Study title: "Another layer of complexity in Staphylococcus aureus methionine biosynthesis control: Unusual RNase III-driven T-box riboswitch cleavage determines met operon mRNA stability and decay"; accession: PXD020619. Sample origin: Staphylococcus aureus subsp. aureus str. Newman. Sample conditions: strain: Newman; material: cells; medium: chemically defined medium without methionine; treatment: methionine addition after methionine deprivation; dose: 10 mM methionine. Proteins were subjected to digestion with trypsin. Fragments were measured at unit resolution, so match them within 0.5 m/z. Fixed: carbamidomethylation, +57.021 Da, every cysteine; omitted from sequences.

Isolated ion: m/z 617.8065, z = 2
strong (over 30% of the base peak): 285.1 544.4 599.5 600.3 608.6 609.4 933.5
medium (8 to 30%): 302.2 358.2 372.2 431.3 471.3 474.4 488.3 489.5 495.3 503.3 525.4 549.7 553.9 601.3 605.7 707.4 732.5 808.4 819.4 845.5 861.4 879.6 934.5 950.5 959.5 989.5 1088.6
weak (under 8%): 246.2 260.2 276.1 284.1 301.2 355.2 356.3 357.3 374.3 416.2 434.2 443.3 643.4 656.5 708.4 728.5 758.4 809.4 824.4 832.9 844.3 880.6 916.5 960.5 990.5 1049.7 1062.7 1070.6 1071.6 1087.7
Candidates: none found